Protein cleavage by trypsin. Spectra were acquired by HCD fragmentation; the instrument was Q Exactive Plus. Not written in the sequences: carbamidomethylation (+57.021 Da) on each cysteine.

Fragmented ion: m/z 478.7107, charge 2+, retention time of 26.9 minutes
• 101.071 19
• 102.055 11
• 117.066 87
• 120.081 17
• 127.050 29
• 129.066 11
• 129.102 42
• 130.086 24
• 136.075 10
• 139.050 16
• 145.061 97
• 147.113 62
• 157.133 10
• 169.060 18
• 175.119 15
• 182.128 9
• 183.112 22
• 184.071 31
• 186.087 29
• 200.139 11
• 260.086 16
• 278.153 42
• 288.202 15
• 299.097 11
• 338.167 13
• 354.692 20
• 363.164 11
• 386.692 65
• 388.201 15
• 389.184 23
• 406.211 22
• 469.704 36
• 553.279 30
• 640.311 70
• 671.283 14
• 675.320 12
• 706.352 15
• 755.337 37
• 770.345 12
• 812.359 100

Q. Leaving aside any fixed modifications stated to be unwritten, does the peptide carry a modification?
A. No.

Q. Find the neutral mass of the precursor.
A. Neutral mass: 955.407 Da; formula: (m/z − 1.00728) × 2.

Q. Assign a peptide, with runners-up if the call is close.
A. GSGDSFQMK - 0.99

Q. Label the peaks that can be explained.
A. 101.071 immonium Q | 117.066 a2 | 120.081 immonium F | 127.050 b2-H2O | 129.102 y1-H2O | 130.086 y1-NH3 | 145.061 b2 | 147.113 y1 | 184.071 b3-H2O | 260.086 SGD internal | 278.153 y2 | 299.097 b4-H2O | 363.164 SFQ internal | 388.201 y3-H2O | 389.184 y3-NH3 | 406.211 y3 | 469.704 prec-H2O 2+ | 553.279 y4 | 640.311 y5 | 755.337 y6 | 812.359 y7

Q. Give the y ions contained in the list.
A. y1, y2, y3, y4, y5, y6 and y7.